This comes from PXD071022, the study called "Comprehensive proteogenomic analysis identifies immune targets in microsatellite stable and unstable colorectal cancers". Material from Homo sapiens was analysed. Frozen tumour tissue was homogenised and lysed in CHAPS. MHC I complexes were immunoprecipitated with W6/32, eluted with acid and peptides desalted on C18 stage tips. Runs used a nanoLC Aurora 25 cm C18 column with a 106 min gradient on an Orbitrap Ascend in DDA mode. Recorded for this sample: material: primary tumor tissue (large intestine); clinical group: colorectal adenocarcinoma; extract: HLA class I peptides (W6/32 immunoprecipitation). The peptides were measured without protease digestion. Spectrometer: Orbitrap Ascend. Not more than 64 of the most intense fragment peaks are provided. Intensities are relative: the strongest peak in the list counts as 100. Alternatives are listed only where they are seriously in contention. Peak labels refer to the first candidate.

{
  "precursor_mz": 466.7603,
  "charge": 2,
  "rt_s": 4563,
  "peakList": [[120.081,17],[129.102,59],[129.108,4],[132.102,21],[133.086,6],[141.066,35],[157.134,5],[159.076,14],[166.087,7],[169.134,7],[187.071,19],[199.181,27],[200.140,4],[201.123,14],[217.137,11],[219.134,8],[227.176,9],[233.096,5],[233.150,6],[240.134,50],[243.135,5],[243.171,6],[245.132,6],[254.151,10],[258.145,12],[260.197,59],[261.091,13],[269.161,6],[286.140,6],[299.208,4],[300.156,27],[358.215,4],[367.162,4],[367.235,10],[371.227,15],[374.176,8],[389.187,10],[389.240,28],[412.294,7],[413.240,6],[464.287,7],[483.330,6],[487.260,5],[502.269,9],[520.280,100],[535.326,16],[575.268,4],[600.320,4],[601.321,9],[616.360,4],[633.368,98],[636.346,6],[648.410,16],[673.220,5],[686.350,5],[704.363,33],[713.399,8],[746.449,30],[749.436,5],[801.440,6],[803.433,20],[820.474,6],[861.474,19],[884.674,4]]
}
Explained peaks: 132.102 y1 +L | 260.197 y2 +K | 389.240 y3 +E | 520.280 y4 +M | 633.368 y5 +L | 746.449 y6 +L | 861.474 y7 +D | 187.071 b2 +AD | 300.156 b3 +L | 413.240 b4 +L | 243.171 y2-17 | 371.227 y3-18 | 502.269 y4-18 | 159.076 a2 | 199.181 internal LL-28 | 217.137 internal LM-28 | 227.176 internal LL | 233.096 internal ME-28 | 240.134 internal EK-18 | 245.132 internal LM | 258.145 internal EK | 261.091 internal ME | 358.215 internal LLM | 374.176 internal LME | 389.187 internal MEK | 487.260 internal LLME
Top hit: ADLLMEKL (favoured); alternatively ADIIMEKL (outside chance)
Neutral mass: 931.506 Da